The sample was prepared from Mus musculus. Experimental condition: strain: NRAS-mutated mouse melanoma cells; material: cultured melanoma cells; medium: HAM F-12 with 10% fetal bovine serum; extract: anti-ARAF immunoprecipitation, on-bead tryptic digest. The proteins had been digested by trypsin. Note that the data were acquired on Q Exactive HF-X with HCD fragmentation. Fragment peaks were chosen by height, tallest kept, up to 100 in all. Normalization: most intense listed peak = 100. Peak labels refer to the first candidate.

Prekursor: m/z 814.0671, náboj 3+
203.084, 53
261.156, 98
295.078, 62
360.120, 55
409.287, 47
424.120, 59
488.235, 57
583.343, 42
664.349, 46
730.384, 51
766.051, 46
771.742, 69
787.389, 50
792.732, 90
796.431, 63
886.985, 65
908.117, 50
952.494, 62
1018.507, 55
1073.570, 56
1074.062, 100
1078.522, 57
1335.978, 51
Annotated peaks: 261.16 -> y2, 886.99 -> y15^2, 952.49 -> y16^2, 1073.57 -> y18^2, 295.08 -> b2, 424.12 -> b3, 360.12 -> b3-CH4SO, 792.73 -> p-CH4SO^3
Call: M[+15.9949]M[+15.9949]EIMTREVQTNDLKEVVNK 0.90
Elemental formula: C100H174N28O36S3 | Monoisotopic mass: 2439.1808 Da | Precursor mass error: -0.5 ppm | Bond coverage: 5 of 19 | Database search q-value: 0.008 | Residues the ladder does not order: T6-V18, N19-K20